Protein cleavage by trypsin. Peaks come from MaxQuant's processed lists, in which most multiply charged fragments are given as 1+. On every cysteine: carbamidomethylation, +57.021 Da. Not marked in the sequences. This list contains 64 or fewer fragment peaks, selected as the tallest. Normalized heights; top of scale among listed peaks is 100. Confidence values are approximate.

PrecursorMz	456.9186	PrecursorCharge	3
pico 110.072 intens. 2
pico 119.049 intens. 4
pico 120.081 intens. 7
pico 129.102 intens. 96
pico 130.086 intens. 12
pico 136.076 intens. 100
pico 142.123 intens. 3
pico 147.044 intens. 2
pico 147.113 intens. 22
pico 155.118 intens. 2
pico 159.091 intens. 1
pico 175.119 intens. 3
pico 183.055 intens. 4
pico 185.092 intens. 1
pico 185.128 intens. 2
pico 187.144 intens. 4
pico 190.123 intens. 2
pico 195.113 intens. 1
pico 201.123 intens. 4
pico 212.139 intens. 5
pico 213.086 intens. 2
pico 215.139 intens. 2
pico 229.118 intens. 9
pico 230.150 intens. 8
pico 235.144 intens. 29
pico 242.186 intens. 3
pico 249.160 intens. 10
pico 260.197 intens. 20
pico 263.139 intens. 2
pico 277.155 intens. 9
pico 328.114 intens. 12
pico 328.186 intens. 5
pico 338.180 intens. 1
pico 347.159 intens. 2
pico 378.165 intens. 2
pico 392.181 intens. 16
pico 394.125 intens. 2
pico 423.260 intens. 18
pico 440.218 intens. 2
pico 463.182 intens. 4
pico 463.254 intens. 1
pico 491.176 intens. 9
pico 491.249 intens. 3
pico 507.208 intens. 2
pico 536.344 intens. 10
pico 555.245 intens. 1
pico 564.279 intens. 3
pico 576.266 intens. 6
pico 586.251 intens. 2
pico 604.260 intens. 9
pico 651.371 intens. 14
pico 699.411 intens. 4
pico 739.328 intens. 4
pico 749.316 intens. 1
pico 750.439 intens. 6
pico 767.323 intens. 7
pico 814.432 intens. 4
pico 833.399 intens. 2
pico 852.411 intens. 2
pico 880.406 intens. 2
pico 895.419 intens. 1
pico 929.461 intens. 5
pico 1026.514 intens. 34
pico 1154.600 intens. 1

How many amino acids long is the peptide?
The peptide is 11 residues long.

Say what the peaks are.
mz,ion
136.076,Imm-Y
129.102,y1-H2O
1026.514,y8
147.113,y1
260.197,y2
423.260,y3
392.181,DYL internal
328.114,PDD internal
130.086,y1-NH3
536.344,y4
249.160,YL-CO internal
604.260,PDDYL internal
491.176,PDDY internal
277.155,YL internal
230.150,TK internal
767.323,PDDYLY internal
212.139,TK-H2O internal
929.461,y7
699.411,y5
814.432,y6
187.144,a2
242.186,y2-H2O
213.086,PD internal
440.218,YLY internal
833.399,b7
215.139,b2
394.125,DDY internal
507.208,DDYL internal
185.092,PD-CO internal
1154.600,y9
555.245,DYLY internal

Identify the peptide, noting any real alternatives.
ITKPDDYLYLK
Est. probability: 0.99

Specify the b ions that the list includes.
b2 and b7.

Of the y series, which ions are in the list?
y1, y2, y3, y4, y5, y6, y7, y8 and y9.

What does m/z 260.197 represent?
The ion at m/z 260.197 is y2, corresponding to the last 2 residues (LK), charge 1+.